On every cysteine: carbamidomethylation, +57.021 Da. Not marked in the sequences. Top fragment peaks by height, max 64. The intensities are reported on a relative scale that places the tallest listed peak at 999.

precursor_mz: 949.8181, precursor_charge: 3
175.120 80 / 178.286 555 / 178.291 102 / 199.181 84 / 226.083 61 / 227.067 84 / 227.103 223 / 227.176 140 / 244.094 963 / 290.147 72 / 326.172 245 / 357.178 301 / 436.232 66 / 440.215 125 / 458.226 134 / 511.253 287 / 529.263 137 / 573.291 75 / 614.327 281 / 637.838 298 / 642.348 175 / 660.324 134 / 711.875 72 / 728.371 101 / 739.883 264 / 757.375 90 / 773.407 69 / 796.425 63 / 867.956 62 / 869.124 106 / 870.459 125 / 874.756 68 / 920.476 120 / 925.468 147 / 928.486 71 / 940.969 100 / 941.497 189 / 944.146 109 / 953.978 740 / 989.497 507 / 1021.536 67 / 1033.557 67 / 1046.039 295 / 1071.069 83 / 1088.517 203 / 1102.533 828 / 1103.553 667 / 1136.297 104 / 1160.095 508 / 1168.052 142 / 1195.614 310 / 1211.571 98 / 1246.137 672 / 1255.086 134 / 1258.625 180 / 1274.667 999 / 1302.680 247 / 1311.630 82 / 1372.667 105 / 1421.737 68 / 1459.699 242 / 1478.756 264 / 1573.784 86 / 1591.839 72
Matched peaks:
ion	m/z
y(1)	175.120
y(3)	436.232
y(4)	573.291
y(5)	660.324
y(6)	773.407
y(7)	920.476
y(8)	1033.557
y(11)	1274.667
y(11) 2+	637.838
y(12)	1421.737
y(13)	1478.756
y(13) 2+	739.883
y(14)	1591.839
y(14) 2+	796.425
y(15) 2+	867.956
y(16) 2+	925.468
y(17) 2+	953.978
y(18) 2+	989.497
y(19) 2+	1046.039
y(20) 2+	1103.553
y(21) 2+	1160.095
y(22) 2+	1195.614
y(23) 2+	1246.137
y(24) 2+	1302.680
b(2)	244.094
b(3)	357.178
b(4)	458.226
b(5)	529.263
b(6)	642.348
b(7)	757.375
b(8)	870.459
b(9)	941.497
b(15)	1573.784
b(2)-H2O	226.083
b(2)-NH3	227.067
b(4)-H2O	440.215
b(5)-H2O	511.253
parent-NH3 3+	944.146
Match: DQITALDLAGDE[+14.0157]LGFPGSLFLSHFNR
Match probability: 0.85
PTMs: methylation on E12; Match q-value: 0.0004; Taxon: Escherichia coli; Stretches of unproven order: D1-Q2, P16-S18, F24-N25

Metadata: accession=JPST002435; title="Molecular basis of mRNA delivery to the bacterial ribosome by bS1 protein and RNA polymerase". Sample from Escherichia coli. Experimental condition: fraction: peptide SEC fraction 6. Digest: trypsin. Fragmentation was carried out by HCD, with Orbitrap Fusion Lumos as the instrument.